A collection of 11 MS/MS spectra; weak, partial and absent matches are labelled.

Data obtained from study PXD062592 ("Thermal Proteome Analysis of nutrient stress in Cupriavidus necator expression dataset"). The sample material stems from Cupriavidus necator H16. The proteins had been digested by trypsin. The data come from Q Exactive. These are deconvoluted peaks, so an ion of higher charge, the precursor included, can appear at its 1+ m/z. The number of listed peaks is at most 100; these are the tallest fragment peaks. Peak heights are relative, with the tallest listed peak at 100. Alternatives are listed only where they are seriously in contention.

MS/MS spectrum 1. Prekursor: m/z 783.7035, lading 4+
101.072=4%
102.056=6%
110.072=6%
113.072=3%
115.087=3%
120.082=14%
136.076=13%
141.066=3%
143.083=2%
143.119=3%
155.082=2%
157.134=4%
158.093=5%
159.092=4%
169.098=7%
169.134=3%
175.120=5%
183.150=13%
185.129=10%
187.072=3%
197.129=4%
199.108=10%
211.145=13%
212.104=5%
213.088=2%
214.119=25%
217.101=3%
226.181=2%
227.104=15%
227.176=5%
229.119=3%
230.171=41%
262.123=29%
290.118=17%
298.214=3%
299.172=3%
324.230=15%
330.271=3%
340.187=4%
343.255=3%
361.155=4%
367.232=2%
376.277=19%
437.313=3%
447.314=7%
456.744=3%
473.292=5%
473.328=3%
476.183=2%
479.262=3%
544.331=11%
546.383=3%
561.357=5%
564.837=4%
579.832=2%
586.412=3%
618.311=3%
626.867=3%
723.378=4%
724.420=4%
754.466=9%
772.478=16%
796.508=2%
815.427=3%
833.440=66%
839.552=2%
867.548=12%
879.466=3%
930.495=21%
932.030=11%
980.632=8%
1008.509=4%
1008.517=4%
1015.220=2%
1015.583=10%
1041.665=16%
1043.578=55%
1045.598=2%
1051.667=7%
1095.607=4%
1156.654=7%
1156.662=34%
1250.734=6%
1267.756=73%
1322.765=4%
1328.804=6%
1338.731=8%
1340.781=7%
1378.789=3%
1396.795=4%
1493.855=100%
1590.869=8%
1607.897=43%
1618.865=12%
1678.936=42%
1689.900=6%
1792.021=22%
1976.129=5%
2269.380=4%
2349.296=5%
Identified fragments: none
ID: no confident match

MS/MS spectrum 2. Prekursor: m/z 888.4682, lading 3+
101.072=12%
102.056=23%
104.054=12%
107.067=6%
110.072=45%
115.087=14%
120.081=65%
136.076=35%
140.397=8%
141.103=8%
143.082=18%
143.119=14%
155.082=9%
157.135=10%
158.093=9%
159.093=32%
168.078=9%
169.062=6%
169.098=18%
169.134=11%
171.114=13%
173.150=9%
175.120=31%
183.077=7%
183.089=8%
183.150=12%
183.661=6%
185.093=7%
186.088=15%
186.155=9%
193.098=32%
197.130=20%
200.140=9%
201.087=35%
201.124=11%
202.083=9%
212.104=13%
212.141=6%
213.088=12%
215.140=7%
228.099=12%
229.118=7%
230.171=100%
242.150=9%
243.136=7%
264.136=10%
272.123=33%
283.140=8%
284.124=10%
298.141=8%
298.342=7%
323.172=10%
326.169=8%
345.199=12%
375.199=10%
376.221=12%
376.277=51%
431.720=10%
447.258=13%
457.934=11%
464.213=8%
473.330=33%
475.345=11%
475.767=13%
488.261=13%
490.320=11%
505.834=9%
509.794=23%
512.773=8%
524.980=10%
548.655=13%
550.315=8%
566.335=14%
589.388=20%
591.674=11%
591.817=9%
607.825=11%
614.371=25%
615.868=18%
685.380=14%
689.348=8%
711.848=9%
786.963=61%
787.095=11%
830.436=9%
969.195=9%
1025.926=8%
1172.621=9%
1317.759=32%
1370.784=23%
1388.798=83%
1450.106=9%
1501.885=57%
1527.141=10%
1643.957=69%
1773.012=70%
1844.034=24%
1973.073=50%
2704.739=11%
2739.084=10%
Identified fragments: none
ID: no reliable match

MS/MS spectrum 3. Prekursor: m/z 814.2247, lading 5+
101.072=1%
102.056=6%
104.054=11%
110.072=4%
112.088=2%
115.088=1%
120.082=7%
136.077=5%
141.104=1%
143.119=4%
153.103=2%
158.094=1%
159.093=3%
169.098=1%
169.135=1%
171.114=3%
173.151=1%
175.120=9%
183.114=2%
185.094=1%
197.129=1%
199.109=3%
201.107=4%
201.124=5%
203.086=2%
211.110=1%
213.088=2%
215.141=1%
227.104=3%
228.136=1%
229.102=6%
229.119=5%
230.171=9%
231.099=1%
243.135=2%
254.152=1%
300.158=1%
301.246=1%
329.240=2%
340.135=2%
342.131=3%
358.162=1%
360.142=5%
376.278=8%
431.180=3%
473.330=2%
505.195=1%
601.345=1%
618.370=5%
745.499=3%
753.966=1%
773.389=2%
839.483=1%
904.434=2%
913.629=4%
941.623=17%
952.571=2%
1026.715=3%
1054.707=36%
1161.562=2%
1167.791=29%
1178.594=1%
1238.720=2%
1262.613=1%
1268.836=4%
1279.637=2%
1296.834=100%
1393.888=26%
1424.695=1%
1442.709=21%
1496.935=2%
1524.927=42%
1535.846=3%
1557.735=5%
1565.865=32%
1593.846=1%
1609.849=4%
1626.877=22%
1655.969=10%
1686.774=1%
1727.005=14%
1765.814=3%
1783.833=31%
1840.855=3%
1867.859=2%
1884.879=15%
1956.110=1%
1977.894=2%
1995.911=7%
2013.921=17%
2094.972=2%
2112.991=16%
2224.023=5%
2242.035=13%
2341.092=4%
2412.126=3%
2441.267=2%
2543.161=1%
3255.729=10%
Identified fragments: 175.120 is y1, 169.098 is y4(3+), 618.370 is y5, 1178.594 is y11, 1279.637 is y12, 1442.709 is y13, 1557.735 is y14, 1686.774 is y15, 1783.833 is y16, 1884.879 is y17, 2013.921 is y18, 2112.991 is y19, 2242.035 is y20, 2341.092 is y21, 2412.126 is y22, 2543.161 is y23, 745.499 is b3, 941.623 is b5, 1054.707 is b6, 1167.791 is b7, 1296.834 is b8, 1393.888 is b9, 1524.927 is b10, 1655.969 is b11, 1727.005 is b12, 158.094 is y1-17, 601.345 is y5-17, 773.389 is y7-17, 904.434 is y8-17, 1161.562 is y11-17, 1262.613 is y12-17, 1424.695 is y13-18, 1765.814 is y16-18, 1867.859 is y17-17, 1995.911 is y18-18, 2094.972 is y19-18, 2224.023 is y20-18, 753.966 is b10-18(2+), 913.629 is a5, 1026.715 is a6, 1268.836 is a8, 1496.935 is a10, 143.119 is internal-AV-28, 169.135 is internal-PV-28, 171.114 is internal-AV, 183.114 is internal-TV-18, 185.094 is internal-SP, 197.129 is internal-PV, 199.109 is internal-TP, 201.107 is internal-PM-28, 201.124 is internal-TV, 203.086 is internal-MA, 211.110 is internal-VE-18, 213.088 is internal-ET-18, 215.141 is internal-LE-28, 227.104 is internal-EP, 229.102 is internal-PM, 229.119 is internal-VE, 231.099 is internal-ET, 243.135 is internal-LE, 300.158 is internal-AVE, 342.131 is internal-PED, 358.162 is internal-EVE, 360.142 is internal-PMM, 431.180 is internal-PMMA, 505.195 is internal-PEDY, 102.056 is immonium E, 104.054 is immonium M, 112.088 is immonium R-17, 136.077 is immonium Y, 230.171 is cleaved tag
ID: [+229.1629]-K[+229.1629]ASPVLLEPMMAVEVETPEDYTGTVMGDLSSRR, probability 0.99
Error: +1.0 ppm

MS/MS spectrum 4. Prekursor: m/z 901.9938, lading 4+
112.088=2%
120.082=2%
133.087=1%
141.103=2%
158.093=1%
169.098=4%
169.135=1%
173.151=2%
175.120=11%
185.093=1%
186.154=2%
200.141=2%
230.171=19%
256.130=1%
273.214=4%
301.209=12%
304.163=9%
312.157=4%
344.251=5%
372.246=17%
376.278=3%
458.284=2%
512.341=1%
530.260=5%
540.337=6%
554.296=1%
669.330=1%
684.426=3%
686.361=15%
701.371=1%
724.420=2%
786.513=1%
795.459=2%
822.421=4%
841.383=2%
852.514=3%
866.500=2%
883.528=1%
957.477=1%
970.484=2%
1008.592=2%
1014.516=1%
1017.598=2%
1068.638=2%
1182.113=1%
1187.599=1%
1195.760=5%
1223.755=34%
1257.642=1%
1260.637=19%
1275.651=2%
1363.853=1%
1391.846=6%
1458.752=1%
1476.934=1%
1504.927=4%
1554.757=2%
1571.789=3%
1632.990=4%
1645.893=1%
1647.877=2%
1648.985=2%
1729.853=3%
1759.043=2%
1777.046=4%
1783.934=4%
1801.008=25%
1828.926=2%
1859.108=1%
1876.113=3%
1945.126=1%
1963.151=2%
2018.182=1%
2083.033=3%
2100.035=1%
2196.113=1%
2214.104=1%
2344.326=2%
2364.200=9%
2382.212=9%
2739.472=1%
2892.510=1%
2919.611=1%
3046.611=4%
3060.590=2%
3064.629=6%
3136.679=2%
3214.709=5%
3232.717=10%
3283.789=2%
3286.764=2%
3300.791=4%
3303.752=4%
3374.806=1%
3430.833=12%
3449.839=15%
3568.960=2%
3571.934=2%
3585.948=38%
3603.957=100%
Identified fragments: none
ID: no peptide assigned

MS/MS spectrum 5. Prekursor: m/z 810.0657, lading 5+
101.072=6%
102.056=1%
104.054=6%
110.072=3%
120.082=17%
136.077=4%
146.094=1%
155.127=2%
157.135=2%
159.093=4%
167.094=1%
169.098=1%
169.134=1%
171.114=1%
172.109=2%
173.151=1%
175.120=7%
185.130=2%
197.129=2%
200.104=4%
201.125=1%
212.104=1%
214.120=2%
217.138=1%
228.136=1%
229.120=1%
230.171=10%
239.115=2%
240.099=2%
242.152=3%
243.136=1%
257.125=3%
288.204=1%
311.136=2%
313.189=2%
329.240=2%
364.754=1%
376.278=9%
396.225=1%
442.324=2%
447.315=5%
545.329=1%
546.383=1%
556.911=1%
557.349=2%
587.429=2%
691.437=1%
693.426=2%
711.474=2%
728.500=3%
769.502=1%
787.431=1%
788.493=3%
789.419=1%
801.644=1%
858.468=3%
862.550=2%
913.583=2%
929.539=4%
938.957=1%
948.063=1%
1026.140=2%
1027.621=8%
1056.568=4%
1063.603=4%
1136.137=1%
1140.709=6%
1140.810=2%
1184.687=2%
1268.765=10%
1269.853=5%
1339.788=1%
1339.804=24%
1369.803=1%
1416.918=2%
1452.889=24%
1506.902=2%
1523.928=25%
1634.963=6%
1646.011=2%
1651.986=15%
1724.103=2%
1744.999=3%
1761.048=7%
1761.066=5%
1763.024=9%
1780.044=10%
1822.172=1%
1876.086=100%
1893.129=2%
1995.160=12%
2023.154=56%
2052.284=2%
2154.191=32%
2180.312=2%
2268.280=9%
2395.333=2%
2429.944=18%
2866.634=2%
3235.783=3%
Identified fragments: 175.120 is y1, 728.500 is y4, 364.754 is y4(2+), 913.583 is y6, 1027.621 is y7, 1140.709 is y8, 1268.765 is y9, 1339.804 is y10, 1452.889 is y11, 1523.928 is y12, 1651.986 is y13, 1780.044 is y14, 1893.129 is y15, 858.468 is y21(3+), 587.429 is b1, 1140.810 is b4, 1269.853 is b5, 1416.918 is b6, 1761.048 is b10, 1876.086 is b11, 2023.154 is b12, 2154.191 is b13, 2395.333 is b15, 711.474 is y4-17, 1506.902 is y12-17, 1634.963 is y13-17, 1763.024 is y14-17, 929.539 is b11-18(2+), 1995.160 is a12, 157.135 is internal-AI-28, 169.134 is internal-PV-28, 172.109 is internal-QA-28, 185.130 is internal-AI, 197.129 is internal-PV, 200.104 is internal-QA, 201.125 is internal-VE-28, 228.136 is internal-LN, 229.120 is internal-VE, 242.152 is internal-LQ, 257.125 is internal-QQ, 313.189 is internal-QAI, 101.072 is immonium Q, 102.056 is immonium E, 104.054 is immonium M, 120.082 is immonium F, 230.171 is cleaved tag
ID: [+229.1629]-K[+229.1629]K[+229.1629]PVEFGTADDFMLQQAIAQLNGQPVK[+229.1629]R, probability 0.70 or [+229.1629]-K[+229.1629]K[+229.1629]PVEFGSAEDFMLQQAIAQLNGQPVK[+229.1629]R, probability 0.25
More than one sequence is compatible with the scan.

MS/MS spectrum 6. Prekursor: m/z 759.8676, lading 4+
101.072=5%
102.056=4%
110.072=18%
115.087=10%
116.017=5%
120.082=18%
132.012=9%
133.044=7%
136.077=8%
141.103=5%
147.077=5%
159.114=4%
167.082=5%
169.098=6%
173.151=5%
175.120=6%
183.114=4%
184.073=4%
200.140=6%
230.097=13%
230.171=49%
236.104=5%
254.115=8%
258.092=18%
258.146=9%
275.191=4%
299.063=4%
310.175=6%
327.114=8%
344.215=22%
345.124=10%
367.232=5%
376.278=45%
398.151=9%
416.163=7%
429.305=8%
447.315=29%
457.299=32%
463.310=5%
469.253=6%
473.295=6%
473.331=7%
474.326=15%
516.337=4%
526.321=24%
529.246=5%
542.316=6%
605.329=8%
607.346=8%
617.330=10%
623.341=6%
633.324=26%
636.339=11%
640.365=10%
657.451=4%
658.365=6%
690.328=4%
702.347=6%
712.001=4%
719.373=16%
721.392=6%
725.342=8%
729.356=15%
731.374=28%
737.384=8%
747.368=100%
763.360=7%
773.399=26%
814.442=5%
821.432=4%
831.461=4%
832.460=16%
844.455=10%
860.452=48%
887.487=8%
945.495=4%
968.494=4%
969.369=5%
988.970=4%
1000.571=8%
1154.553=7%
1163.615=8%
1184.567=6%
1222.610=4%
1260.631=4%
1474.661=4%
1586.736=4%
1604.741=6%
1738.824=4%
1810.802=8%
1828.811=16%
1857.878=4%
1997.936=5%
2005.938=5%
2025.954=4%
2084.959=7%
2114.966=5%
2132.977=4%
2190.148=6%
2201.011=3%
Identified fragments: none
ID: unassigned

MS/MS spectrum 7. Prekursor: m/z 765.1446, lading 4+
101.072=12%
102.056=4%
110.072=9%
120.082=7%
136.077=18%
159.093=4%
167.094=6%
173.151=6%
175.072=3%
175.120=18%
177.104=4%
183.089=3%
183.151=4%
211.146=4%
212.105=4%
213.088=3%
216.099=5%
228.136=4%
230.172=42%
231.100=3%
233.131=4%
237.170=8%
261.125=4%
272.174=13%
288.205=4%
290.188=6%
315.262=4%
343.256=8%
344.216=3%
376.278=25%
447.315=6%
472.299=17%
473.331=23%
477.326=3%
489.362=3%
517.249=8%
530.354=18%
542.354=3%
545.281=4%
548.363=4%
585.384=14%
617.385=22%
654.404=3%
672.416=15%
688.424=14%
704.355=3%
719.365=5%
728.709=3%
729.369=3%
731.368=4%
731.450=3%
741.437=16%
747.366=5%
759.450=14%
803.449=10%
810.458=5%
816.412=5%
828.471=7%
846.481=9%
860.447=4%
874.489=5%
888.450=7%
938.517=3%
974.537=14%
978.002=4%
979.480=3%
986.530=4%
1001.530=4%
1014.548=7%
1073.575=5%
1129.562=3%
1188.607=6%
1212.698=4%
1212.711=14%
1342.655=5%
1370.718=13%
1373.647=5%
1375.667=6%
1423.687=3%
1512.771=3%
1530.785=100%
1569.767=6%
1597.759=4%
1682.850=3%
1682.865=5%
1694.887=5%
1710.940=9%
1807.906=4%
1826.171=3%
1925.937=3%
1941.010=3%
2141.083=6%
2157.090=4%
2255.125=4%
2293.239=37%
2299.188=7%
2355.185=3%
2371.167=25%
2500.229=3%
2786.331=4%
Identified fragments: none
ID: no reliable match

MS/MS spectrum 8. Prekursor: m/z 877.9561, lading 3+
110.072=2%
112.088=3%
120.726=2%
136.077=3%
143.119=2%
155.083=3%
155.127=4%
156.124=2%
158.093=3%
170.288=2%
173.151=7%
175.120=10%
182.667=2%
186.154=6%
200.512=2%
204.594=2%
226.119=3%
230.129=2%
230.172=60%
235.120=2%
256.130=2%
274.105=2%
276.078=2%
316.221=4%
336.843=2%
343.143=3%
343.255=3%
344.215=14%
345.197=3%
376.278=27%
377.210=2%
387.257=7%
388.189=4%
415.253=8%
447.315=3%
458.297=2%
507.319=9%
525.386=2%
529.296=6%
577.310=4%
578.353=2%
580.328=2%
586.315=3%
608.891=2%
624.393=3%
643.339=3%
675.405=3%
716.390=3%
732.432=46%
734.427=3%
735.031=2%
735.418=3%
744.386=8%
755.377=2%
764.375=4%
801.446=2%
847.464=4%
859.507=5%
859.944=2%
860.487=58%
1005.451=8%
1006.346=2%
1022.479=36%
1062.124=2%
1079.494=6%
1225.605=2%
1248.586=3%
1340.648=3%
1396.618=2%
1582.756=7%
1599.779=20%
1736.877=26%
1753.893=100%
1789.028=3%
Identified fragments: none
ID: unassigned

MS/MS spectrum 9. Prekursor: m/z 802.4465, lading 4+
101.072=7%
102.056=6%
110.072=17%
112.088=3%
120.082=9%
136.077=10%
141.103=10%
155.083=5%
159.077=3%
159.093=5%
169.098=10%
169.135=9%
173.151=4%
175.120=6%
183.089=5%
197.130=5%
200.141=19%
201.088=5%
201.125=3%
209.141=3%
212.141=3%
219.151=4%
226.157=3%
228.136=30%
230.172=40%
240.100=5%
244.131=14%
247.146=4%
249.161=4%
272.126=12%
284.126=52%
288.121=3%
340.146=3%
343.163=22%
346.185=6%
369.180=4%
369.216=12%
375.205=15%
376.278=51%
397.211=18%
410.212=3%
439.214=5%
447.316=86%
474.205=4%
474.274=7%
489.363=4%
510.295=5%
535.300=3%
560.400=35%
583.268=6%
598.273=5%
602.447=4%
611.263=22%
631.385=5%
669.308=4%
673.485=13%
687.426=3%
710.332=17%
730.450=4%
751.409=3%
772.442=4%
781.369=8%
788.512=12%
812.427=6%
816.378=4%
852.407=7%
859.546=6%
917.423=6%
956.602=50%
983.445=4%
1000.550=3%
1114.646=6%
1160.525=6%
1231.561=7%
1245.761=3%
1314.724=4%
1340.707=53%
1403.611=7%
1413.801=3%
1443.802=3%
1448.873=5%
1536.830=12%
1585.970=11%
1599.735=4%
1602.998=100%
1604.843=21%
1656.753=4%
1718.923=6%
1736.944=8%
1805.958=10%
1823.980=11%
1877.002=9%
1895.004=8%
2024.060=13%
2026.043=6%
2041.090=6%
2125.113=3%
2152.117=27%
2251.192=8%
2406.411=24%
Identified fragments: none
ID: unknown

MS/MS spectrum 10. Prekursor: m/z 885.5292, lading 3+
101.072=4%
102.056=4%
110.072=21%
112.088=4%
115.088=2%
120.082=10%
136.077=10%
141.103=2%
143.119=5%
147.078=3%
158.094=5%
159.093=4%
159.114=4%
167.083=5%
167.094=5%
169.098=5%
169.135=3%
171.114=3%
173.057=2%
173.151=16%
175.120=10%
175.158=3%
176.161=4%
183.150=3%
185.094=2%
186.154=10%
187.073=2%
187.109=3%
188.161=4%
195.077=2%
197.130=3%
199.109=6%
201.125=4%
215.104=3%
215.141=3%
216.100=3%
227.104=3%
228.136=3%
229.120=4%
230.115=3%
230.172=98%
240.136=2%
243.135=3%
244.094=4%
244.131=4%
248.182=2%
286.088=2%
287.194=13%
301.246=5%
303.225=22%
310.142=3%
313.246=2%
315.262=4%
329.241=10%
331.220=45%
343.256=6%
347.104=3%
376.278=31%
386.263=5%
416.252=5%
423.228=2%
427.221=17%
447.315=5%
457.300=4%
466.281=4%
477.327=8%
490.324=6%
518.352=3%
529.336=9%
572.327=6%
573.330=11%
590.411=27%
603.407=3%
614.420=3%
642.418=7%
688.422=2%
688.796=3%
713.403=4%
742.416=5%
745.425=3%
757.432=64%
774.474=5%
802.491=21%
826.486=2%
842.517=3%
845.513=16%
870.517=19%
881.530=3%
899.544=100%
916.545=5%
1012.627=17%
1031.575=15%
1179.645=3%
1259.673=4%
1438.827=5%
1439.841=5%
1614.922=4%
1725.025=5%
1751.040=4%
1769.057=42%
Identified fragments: none
ID: not identified

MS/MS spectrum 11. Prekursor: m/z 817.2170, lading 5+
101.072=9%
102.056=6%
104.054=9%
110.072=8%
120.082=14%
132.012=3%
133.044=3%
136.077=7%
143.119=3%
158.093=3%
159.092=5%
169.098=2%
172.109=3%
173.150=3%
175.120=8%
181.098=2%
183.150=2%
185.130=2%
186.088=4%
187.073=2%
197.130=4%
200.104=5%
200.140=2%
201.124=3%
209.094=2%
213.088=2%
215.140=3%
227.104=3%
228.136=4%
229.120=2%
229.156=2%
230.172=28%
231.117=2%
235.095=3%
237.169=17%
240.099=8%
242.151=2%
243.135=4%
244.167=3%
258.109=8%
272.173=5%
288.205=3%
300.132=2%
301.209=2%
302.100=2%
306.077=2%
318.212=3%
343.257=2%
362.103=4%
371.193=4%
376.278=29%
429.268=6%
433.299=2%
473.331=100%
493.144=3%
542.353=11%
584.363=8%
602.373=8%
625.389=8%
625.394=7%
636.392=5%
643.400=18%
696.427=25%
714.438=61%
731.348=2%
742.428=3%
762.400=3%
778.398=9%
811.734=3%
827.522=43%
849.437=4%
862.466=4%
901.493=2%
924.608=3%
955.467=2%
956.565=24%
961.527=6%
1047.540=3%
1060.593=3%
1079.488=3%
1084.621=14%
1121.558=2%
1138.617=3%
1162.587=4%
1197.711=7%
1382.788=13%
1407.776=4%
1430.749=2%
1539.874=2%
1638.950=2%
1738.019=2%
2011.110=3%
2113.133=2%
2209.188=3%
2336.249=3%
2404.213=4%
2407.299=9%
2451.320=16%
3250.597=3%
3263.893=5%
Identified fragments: 376.278 is y1, 473.331 is y2, 237.169 is y2(2+), 602.373 is y3, 762.400 is y4, 301.209 is b1, 429.268 is b3, 542.353 is b4, 643.400 is b5, 714.438 is b6, 827.522 is b7, 956.565 is b8, 1084.621 is b9, 1197.711 is b10, 1382.788 is b12, 584.363 is y3-18, 625.389 is b5-18, 696.427 is b6-18, 158.093 is internal-NA-28, 185.130 is internal-AL, 186.088 is internal-NA, 187.073 is internal-DA, 197.130 is internal-LT-18, 200.140 is internal-LN-28, 201.124 is internal-EV-28, 209.094 is internal-EP-18, 215.140 is internal-LT, 227.104 is internal-EP, 228.136 is internal-LN, 229.120 is internal-EV, 231.117 is internal-VM, 240.099 is internal-EQ-18, 242.151 is internal-QL, 243.135 is internal-IE, 258.109 is internal-EQ, 300.132 is internal-NAN, 302.100 is internal-DDA, 371.193 is internal-IEQ, 101.072 is immonium Q, 102.056 is immonium E, 104.054 is immonium M, 120.082 is immonium F, 133.044 is immonium C(cam), 230.172 is cleaved tag
ID: [+229.1629]-AGALTAIEQLNANGGAGGNK[+229.1629]FEVVMM[+15.9949]DDAC[+57.0215]EPK[+229.1629], probability 0.50 or [+229.1629]-AGALTAIEQLNANGGAGGNK[+229.1629]FEVVM[+15.9949]MDDAC[+57.0215]EPK[+229.1629], probability 0.40
The fragments leave the site open.